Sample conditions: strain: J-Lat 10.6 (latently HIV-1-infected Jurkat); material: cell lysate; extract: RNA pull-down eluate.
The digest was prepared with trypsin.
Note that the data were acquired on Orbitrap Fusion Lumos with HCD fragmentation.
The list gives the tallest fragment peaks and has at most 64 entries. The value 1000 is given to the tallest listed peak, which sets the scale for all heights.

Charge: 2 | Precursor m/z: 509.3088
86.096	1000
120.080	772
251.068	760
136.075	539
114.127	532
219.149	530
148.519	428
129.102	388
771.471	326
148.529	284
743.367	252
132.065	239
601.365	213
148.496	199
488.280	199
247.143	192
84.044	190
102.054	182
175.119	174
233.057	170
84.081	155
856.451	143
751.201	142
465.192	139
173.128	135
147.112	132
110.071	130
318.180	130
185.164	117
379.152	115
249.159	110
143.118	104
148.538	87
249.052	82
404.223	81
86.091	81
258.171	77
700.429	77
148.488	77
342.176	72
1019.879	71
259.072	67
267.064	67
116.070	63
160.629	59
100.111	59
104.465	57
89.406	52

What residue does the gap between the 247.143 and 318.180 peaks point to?
The gap is 71.037, which matches alanine (A), residue mass 71.037.

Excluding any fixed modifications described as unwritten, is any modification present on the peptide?
No.

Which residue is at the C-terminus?
K (lysine).

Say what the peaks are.
Imm-L/I at 86.096, Imm-F at 120.080, a2 at 219.149, y1-H2O at 129.102, y8 at 771.471, y6 at 601.365, y5 at 488.280, b2 at 247.143, Imm-K-NH3 at 84.081, y1 at 147.112, b3 at 318.180, y7 at 700.429, internal-LGGN at 342.176

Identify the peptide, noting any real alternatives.
FVAVLGGNIK (0.99)

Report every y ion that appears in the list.
y1, y5, y6, y7 and y8.